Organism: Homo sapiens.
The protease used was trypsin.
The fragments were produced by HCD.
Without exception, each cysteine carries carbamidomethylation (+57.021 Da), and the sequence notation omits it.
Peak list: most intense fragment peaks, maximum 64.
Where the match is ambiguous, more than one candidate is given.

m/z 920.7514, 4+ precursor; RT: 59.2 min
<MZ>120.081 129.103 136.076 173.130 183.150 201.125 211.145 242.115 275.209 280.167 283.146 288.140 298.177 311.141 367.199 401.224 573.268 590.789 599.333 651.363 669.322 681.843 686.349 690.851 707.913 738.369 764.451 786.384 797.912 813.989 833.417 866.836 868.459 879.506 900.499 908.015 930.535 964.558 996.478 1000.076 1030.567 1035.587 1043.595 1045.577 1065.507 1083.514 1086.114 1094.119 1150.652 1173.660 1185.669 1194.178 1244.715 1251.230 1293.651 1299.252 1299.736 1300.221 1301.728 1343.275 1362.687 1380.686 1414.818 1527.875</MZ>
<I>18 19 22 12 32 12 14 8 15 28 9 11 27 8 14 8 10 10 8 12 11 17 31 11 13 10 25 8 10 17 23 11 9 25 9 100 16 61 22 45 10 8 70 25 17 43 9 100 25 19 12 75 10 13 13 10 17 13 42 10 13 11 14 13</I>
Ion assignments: [(275.21, "y_2"), (930.54, "y_8"), (1045.58, "y_9"), (1173.66, "y_10"), (1244.72, "y_11"), (1301.73, "y_12"), (651.36, "y_12++"), (1414.82, "y_13"), (707.91, "y_13++"), (1527.88, "y_14"), (764.45, "y_14++"), (813.99, "y_15++"), (879.51, "y_16++"), (908.02, "y_17++"), (964.56, "y_18++"), (1000.08, "y_19++"), (1043.60, "y_20++"), (1094.12, "y_21++"), (1150.65, "y_22++"), (1194.18, "y_23++"), (1299.25, "y_25++"), (573.27, "b_5"), (686.35, "b_6"), (833.42, "b_7"), (996.48, "b_8"), (1083.51, "b_9"), (590.79, "b_10++"), (1293.65, "b_11"), (1380.69, "b_12"), (690.85, "b_12++"), (797.91, "b_14++"), (129.10, "y_1-H2O"), (1185.67, "y_23-NH3++"), (669.32, "b_6-NH3"), (1065.51, "b_9-H2O"), (1362.69, "b_12-H2O"), (681.84, "b_12-H2O++"), (173.13, "internal-IS-CO"), (183.15, "internal-PI-CO"), (201.13, "internal-IS"), (211.15, "internal-PI"), (280.17, "internal-SPI-H2O"), (283.15, "internal-FY-CO"), (288.14, "internal-GMV"), (298.18, "internal-SPI"), (311.14, "internal-FY"), (401.22, "internal-LGMV"), (120.08, "imm(F)"), (136.08, "imm(Y)")]
Candidates:
- SKENNIFYSPISITSALGMVLLGAKDNTAQQIKK (firm, 99%)
Modifications: none
Formula: C163H271N43O51S
Organism: Homo sapiens
Precursor neutral mass: 3678.976 Da